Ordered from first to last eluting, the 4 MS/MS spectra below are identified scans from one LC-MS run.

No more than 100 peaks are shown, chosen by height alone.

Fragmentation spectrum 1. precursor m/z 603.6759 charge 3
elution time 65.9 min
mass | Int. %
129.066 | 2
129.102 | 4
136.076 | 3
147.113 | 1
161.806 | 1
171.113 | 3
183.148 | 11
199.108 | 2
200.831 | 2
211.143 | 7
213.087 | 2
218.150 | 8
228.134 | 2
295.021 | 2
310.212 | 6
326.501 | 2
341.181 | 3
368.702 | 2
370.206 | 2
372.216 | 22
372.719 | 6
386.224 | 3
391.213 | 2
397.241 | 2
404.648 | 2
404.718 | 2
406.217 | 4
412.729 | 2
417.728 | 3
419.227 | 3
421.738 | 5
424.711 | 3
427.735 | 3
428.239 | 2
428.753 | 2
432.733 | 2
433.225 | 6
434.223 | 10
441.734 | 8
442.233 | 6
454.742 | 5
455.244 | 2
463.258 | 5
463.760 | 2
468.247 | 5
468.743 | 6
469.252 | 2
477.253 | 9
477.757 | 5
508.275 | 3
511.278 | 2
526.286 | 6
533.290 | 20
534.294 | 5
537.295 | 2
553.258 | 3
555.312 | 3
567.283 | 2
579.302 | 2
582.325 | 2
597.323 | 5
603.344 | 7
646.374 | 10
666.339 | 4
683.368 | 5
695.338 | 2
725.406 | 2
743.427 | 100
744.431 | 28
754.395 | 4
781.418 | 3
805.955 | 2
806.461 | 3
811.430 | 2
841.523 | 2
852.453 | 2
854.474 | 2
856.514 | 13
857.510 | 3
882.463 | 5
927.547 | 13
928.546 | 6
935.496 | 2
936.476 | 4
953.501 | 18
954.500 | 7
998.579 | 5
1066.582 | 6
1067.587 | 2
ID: TPDKLQQAALPIVSEAK
Probability: 99%
Calculated mass: 1808.0044 Da
Error: +0.8 ppm
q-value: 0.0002
Order taken from the database: D3-L5, S14-E15
Peak identities: 147.113 -> y1 +K, 218.150 -> y2 +A, 434.223 -> y4 +SE, 533.290 -> y5 +V, 646.374 -> y6 +I, 743.427 -> y7 +P, 372.216 -> y7^2+, 856.514 -> y8 +L, 428.753 -> y8^2+, 927.547 -> y9 +A, 998.579 -> y10 +A, 805.955 -> y15^2+, 854.474 -> y16^2+ +P, 199.108 -> b2 +TP, 555.312 -> b5 +DKL, 683.368 -> b6 +Q, 811.430 -> b7 +Q, 406.217 -> b7^2+, 882.463 -> b8 +A, 441.734 -> b8^2+, 953.501 -> b9 +A, 477.253 -> b9^2+, 1066.582 -> b10 +L, 582.325 -> b11^2+ +P, 129.102 -> y1-H2O, 725.406 -> y7-H2O, 537.295 -> b5-H2O, 666.339 -> b6-NH3, 432.733 -> b8-H2O^2+, 433.225 -> b8-NH3^2+, 935.496 -> b9-H2O, 936.476 -> b9-NH3, 468.247 -> b9-H2O^2+, 468.743 -> b9-NH3^2+, 171.113 -> a2, 183.148 -> LP-CO internal, 211.143 -> LP internal, 213.087 -> PD internal, 310.212 -> PIV internal, 341.181 -> PDK internal, 370.206 -> LQQ internal, 397.241 -> PIVS internal, 526.286 -> PIVSE internal, 597.323 -> PIVSEA internal, 372.719 -> y7^2+ isotope, 442.233 -> b8^2+ isotope, 477.757 -> b9^2+ isotope, 534.294 -> y5 isotope, 744.431 -> y7 isotope, 806.461 -> y15^2+ isotope, 857.510 -> y8 isotope, 928.546 -> y9 isotope, 954.500 -> b9 isotope, 1067.587 -> b10 isotope

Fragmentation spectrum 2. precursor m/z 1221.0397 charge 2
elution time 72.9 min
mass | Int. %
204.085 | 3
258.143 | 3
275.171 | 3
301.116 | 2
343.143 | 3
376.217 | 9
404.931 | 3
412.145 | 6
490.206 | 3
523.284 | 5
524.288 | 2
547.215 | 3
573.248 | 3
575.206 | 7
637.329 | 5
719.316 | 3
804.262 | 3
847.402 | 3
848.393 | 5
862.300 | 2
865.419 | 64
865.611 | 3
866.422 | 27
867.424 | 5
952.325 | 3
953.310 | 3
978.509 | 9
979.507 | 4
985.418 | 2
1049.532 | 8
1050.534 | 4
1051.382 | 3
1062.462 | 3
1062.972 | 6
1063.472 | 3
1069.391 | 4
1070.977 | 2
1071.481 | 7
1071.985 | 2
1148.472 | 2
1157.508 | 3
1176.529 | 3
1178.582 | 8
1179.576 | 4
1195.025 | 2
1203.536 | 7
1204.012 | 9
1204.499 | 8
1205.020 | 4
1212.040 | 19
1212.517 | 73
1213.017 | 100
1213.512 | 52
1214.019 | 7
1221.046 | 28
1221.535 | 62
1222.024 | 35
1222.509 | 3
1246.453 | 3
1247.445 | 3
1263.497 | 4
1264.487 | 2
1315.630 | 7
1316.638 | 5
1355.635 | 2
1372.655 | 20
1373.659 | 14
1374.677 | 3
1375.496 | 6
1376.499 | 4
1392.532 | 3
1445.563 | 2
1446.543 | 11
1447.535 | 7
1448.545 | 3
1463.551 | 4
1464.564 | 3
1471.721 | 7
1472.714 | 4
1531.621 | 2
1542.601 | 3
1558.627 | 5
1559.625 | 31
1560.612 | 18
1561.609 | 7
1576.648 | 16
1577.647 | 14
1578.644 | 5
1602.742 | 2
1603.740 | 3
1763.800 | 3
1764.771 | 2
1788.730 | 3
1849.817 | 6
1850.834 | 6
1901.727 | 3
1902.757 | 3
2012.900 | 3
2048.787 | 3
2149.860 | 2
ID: QGDQYSC(cam)MVGHEALPMNFTQK
Probability: 99%
Calculated mass: 2440.0610 Da
Error: +1.6 ppm
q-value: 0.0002
Order taken from the database: Q1-D3, S6-C7, P15-M16, Q20-K21
Peak identities: 275.171 -> y2 +QK, 376.217 -> y3 +T, 523.284 -> y4 +F, 637.329 -> y5 +N, 865.419 -> y7 +PM, 978.509 -> y8 +L, 1049.532 -> y9 +A, 1178.582 -> y10 +E, 1315.630 -> y11 +H, 1372.655 -> y12 +G, 1471.721 -> y13 +V, 1602.742 -> y14 +M, 1849.817 -> y16 +SC(cam), 2012.900 -> y17 +Y, 1070.977 -> y18^2+ +Q, 301.116 -> b3 +QGD, 1069.391 -> b9, 1263.497 -> b11 +GH, 1392.532 -> b12 +E, 1463.551 -> b13 +A, 1576.648 -> b14 +L, 258.143 -> y2-NH3, 847.402 -> y7-H2O, 848.393 -> y7-NH3, 1355.635 -> y12-NH3, 1062.462 -> y18-NH3^2+, 1148.472 -> y20-NH3^2+, 412.145 -> b4-NH3, 575.206 -> b5-NH3, 952.325 -> b8-H2O, 953.310 -> b8-NH3, 1051.382 -> b9-H2O, 1246.453 -> b11-NH3, 1375.496 -> b12-NH3, 1445.563 -> b13-H2O, 1446.543 -> b13-NH3, 1558.627 -> b14-H2O, 1559.625 -> b14-NH3, 1901.727 -> b17-NH3, 2048.787 -> b18-NH3, 2149.860 -> b19-NH3, 1212.040 -> prec-H2O^2+, 1212.517 -> prec-NH3^2+, 343.143 -> PMN internal, 490.206 -> PMNF internal, 719.316 -> PMNFTQ internal, 524.288 -> y4 isotope, 866.422 -> y7 isotope, 867.424 -> y7 2nd isotope, 979.507 -> y8 isotope, 1050.534 -> y9 isotope, 1062.972 -> y18-NH3^2+ isotope, 1063.472 -> y18-NH3^2+ 2nd isotope, 1179.576 -> y10 isotope, 1213.017 -> prec-NH3^2+ isotope, 1213.512 -> prec-NH3^2+ 2nd isotope, 1214.019 -> prec-NH3^2+ 3rd isotope, 1316.638 -> y11 isotope, 1373.659 -> y12 isotope, 1376.499 -> b12-NH3 isotope, 1447.535 -> b13-NH3 isotope, 1448.545 -> b13-NH3 2nd isotope, 1464.564 -> b13 isotope, 1472.714 -> y13 isotope, 1577.647 -> b14 isotope, 1578.644 -> b14 2nd isotope, 1603.740 -> y14 isotope, 1850.834 -> y16 isotope

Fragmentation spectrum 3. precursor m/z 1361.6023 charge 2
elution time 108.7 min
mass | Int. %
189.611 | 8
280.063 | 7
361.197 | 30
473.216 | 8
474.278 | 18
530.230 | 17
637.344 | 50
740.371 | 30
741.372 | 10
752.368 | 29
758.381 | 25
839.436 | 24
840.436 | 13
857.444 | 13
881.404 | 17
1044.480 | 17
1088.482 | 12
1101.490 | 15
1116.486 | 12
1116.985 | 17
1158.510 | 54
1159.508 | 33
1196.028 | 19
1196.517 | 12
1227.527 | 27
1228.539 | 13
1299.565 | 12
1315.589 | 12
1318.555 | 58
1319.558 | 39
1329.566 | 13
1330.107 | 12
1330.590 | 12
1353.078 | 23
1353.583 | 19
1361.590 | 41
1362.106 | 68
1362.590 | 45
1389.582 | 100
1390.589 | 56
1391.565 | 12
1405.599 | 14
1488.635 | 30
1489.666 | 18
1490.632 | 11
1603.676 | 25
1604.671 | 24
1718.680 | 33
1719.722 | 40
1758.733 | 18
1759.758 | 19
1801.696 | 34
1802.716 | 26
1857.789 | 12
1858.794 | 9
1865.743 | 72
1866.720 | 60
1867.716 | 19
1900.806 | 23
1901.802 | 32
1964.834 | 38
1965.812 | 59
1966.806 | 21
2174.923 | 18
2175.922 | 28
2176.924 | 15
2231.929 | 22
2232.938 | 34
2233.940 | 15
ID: FGQGTGPIVM(ox)DDVAC(cam)GGYEDYLWR
Probability: 99%
Calculated mass: 2721.1839 Da
Error: +2.2 ppm
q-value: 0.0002
Order taken from the database: F1-T5, P7-I8, W23-R24
Peak identities: 361.197 -> y2 +WR, 474.278 -> y3 +L, 637.344 -> y4 +Y, 752.368 -> y5 +D, 881.404 -> y6 +E, 1044.480 -> y7 +Y, 1101.490 -> y8 +G, 1158.510 -> y9 +G, 1318.555 -> y10 +C(cam), 1389.582 -> y11 +A, 1488.635 -> y12 +V, 1603.676 -> y13 +D, 1718.680 -> y14 +D, 1865.743 -> y15 +M(ox), 1964.834 -> y16 +V, 2174.923 -> y18 +PI, 2231.929 -> y19 +G, 1116.486 -> y19^2+, 758.381 -> b8, 857.444 -> b9 +V, 1900.806 -> y16-CH4SO, 473.216 -> b5-H2O, 530.230 -> b6-H2O, 740.371 -> b8-H2O, 839.436 -> b9-H2O, 1315.589 -> b13-H2O, 1353.078 -> prec-NH3^2+, 1361.590 -> prec^2+, 741.372 -> b8-H2O isotope, 840.436 -> b9-H2O isotope, 1116.985 -> y19^2+ isotope, 1159.508 -> y9 isotope, 1319.558 -> y10 isotope, 1353.583 -> prec-NH3^2+ isotope, 1390.589 -> y11 isotope, 1604.671 -> y13 isotope, 1901.802 -> y16-CH4SO isotope, 2175.922 -> y18 isotope, 2176.924 -> y18 2nd isotope, 2232.938 -> y19 isotope, 2233.940 -> y19 2nd isotope

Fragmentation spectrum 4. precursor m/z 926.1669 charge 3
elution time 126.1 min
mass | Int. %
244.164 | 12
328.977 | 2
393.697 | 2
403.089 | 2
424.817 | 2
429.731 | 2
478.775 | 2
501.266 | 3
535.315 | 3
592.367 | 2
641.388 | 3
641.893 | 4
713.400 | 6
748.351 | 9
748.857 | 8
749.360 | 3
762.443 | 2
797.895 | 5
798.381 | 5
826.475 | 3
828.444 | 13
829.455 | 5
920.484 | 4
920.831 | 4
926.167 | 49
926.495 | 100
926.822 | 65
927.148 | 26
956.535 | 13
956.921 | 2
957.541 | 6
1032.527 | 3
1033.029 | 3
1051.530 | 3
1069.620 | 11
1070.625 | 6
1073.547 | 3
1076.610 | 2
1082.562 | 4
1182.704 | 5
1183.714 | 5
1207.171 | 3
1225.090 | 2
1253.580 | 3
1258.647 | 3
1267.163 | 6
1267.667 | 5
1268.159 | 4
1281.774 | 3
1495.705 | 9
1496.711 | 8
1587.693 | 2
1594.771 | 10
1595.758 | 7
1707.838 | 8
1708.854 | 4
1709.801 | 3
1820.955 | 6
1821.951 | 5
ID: YSNFDILRDELEVILKDVLQEPK
Probability: 90%
Calculated mass: 2775.4695 Da
Error: +3.4 ppm
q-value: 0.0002
Order taken from the database: Y1-E10, L11-E12, V18-L19, Q20-E21, P22-K23
Peak identities: 244.164 -> y2 +PK, 501.266 -> y4 +QE, 828.444 -> y7 +DVL, 956.535 -> y8 +K, 478.775 -> y8^2+, 1069.620 -> y9 +L, 535.315 -> y9^2+, 1182.704 -> y10 +I, 1281.774 -> y11 +V, 641.388 -> y11^2+, 762.443 -> y13^2+ +LE, 1253.580 -> b10, 1495.705 -> b12 +LE, 748.351 -> b12^2+, 1594.771 -> b13 +V, 797.895 -> b13^2+, 1707.838 -> b14 +I, 1820.955 -> b15 +L, 1032.527 -> b17^2+ +KD, 1267.163 -> b21^2+, 1073.547 -> b18-NH3^2+, 1258.647 -> b21-NH3^2+, 920.484 -> prec-NH3^3+, 926.167 -> prec^3+, 641.893 -> y11^2+ isotope, 748.857 -> b12^2+ isotope, 749.360 -> b12^2+ 2nd isotope, 829.455 -> y7 isotope, 926.495 -> prec^3+ isotope, 926.822 -> prec^3+ 2nd isotope, 957.541 -> y8 isotope, 1033.029 -> b17^2+ isotope, 1070.625 -> y9 isotope, 1183.714 -> y10 isotope, 1267.667 -> b21^2+ isotope, 1268.159 -> b21^2+ 2nd isotope, 1496.711 -> b12 isotope, 1708.854 -> b14 isotope, 1821.951 -> b15 isotope

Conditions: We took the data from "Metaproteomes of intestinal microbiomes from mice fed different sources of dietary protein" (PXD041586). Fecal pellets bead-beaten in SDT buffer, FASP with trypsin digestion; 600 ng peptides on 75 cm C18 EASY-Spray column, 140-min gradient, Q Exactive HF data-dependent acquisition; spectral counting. Sample details: strain: C57BL/6J; material: feces; treatment: 20% casein protein diet. The proteins had been digested by trypsin. For these measurements the instrument was Q Exactive HF and fragmentation was done by HCD.